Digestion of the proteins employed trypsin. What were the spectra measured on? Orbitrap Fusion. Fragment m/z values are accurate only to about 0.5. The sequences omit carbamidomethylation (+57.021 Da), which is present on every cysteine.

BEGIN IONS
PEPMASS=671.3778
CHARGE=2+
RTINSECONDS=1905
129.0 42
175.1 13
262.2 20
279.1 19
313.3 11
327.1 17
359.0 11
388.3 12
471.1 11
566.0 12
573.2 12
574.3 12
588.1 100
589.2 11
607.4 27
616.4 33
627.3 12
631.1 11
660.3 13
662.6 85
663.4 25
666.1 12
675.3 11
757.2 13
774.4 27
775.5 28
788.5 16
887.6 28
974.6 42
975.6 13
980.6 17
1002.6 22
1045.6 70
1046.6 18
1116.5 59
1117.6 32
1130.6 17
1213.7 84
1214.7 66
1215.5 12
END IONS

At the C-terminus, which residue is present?
Residue: arginine (R).

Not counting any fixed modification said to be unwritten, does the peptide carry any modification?
No, none.

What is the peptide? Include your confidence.
- KPAASINSPLSTR (confidence 99%)

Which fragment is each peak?
* 662.6 = precursor-H2O++
* 1213.7 = y12+
* 1045.6 = y10+
* 1214.7 = y12+ isotope
* 1116.5 = y11+
* 974.6 = y9+
* 1117.6 = y11+ isotope
* 887.6 = y8+
* 774.4 = y7+
* 607.4 = y12++
* 279.1 = b3-H2O+
* 1046.6 = y10+ isotope
* 660.3 = y6+
* 975.6 = y9+ isotope
* 175.1 = y1+
* 573.2 = y5+

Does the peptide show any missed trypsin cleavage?
None present.

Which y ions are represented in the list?
y1, y5, y6, y7, y8, y9, y10, y11 and y12.